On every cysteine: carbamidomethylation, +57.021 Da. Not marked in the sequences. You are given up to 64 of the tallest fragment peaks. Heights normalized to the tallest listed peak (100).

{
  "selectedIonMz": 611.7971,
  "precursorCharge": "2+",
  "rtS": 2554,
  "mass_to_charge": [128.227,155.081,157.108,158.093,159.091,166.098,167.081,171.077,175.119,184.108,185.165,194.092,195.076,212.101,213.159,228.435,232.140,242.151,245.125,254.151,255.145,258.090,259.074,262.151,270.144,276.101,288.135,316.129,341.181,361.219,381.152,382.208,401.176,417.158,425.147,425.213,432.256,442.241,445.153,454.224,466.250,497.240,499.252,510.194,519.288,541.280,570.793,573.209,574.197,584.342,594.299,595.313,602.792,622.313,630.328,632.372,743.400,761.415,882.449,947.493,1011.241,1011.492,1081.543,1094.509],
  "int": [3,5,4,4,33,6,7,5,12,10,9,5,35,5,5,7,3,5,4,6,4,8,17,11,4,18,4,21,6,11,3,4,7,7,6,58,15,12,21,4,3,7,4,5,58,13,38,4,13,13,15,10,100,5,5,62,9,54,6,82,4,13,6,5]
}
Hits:
#1 QM(ox)WELSAVSR (firm)
Mass error: -1.3 ppm | Intensity explained: 60% | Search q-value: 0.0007
Identified fragments:
  602.792 precursor-18^2+
  947.493 y8
  632.372 y6
  519.288 y5
  761.415 y7
  159.091 W immonium
  316.129 int WE
  445.153 b3-17
  276.101 b2
  259.074 b2-17
  432.256 y4
  574.197 b4-17
  175.119 y1
  361.219 y3
  262.151 y2
  743.400 y7-18
  258.090 b2-18
  212.101 b2-64
  288.135 int WE-28
  245.125 y2-17
  158.093 y1-17
  157.108 y1-18
  573.209 b4-18

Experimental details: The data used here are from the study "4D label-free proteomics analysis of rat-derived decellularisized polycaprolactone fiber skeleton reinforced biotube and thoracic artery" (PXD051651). The sample was prepared from Rattus norvegicus. The protein sample was treated with trypsin for digestion. Run on Orbitrap Fusion, fragmented with HCD.